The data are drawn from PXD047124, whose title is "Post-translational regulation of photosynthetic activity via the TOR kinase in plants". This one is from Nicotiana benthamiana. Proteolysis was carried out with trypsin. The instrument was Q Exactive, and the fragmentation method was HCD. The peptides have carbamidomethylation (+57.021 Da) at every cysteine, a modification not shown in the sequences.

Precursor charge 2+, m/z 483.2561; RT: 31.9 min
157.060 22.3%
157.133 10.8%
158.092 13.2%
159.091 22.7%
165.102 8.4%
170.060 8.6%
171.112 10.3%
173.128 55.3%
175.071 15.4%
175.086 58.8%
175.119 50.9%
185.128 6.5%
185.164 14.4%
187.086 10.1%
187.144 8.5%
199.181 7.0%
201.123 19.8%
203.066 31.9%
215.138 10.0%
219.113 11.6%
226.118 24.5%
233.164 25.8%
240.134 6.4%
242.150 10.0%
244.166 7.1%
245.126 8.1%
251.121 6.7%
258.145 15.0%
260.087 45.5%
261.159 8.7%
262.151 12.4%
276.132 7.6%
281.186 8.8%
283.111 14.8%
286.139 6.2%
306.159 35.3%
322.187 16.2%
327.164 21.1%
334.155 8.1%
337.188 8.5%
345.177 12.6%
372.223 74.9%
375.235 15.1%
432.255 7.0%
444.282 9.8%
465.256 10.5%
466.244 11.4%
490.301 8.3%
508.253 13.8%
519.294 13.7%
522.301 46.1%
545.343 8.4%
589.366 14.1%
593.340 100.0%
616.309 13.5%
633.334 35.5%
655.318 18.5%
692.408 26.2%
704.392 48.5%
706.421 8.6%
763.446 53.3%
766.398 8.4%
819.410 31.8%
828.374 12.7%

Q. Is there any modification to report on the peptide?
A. No, none.

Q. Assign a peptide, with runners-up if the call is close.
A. SDGLAFLSR, near certain

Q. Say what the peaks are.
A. 158.09 = y1-NH3+, 175.07 = a2+, 175.12 = y1+, 203.07 = b2+, 242.15 = internal GLA, 245.13 = y2-NH3+, 260.09 = b3+, 262.15 = y2+, 286.14 = internal DGL, 375.24 = y3+, 522.30 = y4+, 593.34 = y5+, 706.42 = y6+, 763.45 = y7+

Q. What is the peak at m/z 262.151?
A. The peak at m/z 262.151 is the ion y2+, which here means the last 2 residues (SR), charge 1+.

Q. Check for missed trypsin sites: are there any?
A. Missed cleavages: none.

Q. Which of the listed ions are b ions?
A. b2 and b3.

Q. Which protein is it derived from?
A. Probable VAMP-like protein At1g33475 (LOC104231348, A0A1U7X829, Nicotiana sylvestris), residues 79 to 87 (not unique: other genes encoding it, 1).